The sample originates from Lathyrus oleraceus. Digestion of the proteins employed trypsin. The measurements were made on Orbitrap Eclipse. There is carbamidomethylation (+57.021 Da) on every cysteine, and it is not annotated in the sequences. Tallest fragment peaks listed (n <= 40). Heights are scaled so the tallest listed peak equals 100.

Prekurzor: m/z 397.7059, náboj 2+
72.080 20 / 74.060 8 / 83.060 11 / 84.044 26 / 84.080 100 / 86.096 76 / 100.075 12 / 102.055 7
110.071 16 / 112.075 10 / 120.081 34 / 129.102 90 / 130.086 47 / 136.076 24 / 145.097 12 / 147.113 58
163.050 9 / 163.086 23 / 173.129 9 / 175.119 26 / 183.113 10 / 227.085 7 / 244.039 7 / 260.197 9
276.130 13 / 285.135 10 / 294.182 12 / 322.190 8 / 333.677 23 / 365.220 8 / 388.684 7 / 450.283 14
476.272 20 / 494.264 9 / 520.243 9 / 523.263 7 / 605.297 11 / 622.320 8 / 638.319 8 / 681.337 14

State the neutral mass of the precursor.
Using (m/z − 1.00728) × 2, the mass is 793.397 Da.

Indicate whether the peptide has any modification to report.
No, nothing to report.

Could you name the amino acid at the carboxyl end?
Lysine [K].

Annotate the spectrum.
- y1, 147.11
- y2, 294.18
- y3, 365.22
- y4, 494.26
- y5, 622.32
- y1-H2O, 129.10
- y1-NH3, 130.09
- y5-NH3, 605.30
- a2, 145.10
- Imm-T, 74.06
- Imm-E-H2O, 84.04
- Imm-K-NH3, 84.08
- Imm-E, 102.06
- Imm-F, 120.08

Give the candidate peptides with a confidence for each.
ATQEAFK, probability 98%

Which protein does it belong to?
Acyl-activating enzyme 1 (KIW84_025464, A0A9D5BDN2, Pisum sativum), residues 411 to 417; the same sequence is also encoded elsewhere (other genes: 1).

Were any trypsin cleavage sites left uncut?
No missed cleavages.